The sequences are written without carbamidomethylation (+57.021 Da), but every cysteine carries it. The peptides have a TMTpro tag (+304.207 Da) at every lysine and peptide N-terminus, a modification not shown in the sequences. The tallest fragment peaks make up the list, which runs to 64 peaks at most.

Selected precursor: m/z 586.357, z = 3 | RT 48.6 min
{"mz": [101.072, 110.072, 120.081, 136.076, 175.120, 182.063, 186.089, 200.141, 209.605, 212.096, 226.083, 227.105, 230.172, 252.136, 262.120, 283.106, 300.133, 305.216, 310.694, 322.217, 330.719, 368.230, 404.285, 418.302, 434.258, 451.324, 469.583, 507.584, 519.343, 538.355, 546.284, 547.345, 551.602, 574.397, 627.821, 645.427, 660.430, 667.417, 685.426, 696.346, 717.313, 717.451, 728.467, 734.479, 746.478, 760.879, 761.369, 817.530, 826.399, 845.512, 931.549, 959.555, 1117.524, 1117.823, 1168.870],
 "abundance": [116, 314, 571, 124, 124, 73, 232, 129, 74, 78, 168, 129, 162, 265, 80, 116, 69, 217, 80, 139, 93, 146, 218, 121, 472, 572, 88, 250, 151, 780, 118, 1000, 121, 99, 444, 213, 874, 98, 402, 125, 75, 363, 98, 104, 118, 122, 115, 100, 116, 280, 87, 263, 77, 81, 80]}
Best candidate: EILGQNLFSK
How sure: very high, 99%
Modifications: only the fixed ones
Calculated mass: 1756.0380 Da
Matched intensity: 54%
Bond coverage: 9 of 9
Protein: Protein HTATIP2 (Htatip2, Q9Z2G9)
Protein's organism: Mus musculus
Observed mass: 1756.049 Da
Stretches of unproven order: none
Marked peaks: 451.324 is y1 +K; 538.355 is y2 +S; 685.426 is y3 +F; 434.258 is b1 +E; 547.345 is b2 +I; 660.430 is b3 +L; 717.451 is b4 +G; 845.512 is b5 +Q; 959.555 is b6 +N; 667.417 is y3-H2O; 186.089 is GQ internal; 300.133 is GQN internal; 101.072 is imm. Q; 120.081 is imm. F; 305.216 is tag ion

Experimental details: Origin (species): Mus musculus. Chronic restraint stress was used to model depression in mice, and proteins of the medial prefrontal cortex were compared between stressed and control mice by TMT-labelled quantitative proteomics. Differential proteins were analysed for functional enrichment, pointing to synaptic function, autophagy and Wnt2b/beta-catenin signalling. Sample conditions: material: medial prefrontal cortex. The digest was prepared with trypsin. These spectra were measured on Orbitrap Fusion Lumos.